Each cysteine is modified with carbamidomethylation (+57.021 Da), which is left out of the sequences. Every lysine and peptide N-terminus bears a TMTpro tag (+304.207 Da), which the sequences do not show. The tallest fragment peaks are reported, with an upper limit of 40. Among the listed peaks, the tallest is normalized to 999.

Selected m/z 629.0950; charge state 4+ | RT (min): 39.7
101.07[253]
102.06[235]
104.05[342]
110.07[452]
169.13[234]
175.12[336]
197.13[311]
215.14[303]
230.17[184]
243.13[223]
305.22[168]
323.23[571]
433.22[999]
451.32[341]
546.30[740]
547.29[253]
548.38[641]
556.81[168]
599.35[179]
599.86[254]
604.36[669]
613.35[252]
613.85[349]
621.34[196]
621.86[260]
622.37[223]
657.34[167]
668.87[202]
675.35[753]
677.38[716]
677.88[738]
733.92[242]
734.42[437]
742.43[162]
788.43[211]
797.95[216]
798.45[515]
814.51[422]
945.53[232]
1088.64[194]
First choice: IENISNLHQLQMLELGSNR
Estimated confidence: 99%
Molecular formula: C101[13C]7H182N30[15N]2O34S; Calculated mass: 2512.3392 Da; Precursor mass error: +4.6 ppm; Intensity explained: 54%; Bonds covered: 10 of 18; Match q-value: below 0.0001; Organism: Mus musculus
Peaks accounted for:
101.07[253] = imm(Q)
102.06[235] = imm(E)
104.05[342] = imm(M)
110.07[452] = imm(H)
169.13[234] = ?
175.12[336] = y(1)
197.13[311] = ?
215.14[303] = internal-LE-CO
230.17[184] = ?
243.13[223] = internal-LE
305.22[168] = intact tag
323.23[571] = ?
433.22[999] = y(4)
451.32[341] = ?
546.30[740] = y(5)
547.29[253] = ?
548.38[641] = ?
556.81[168] = ?
599.35[179] = ?
599.86[254] = ?
604.36[669] = ?
613.35[252] = b(8)^2
613.85[349] = ?
621.34[196] = ?
621.86[260] = ?
622.37[223] = ?
657.34[167] = y(6)-H2O
668.87[202] = b(9)-NH3^2
675.35[753] = y(6)
677.38[716] = b(9)^2
677.88[738] = b(9)^2+i
733.92[242] = b(10)^2
734.42[437] = ?
742.43[162] = ?
788.43[211] = y(7)
797.95[216] = b(11)^2
798.45[515] = ?
814.51[422] = ?
945.53[232] = ?
1088.64[194] = b(7)

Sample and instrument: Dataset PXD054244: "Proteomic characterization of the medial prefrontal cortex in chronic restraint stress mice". Source species: Mus musculus. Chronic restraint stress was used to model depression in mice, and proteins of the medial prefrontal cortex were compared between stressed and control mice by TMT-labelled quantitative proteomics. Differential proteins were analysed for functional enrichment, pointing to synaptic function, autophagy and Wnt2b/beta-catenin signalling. Experimental condition: material: medial prefrontal cortex. Digest: trypsin. Measurements were performed with Orbitrap Fusion Lumos as the instrument.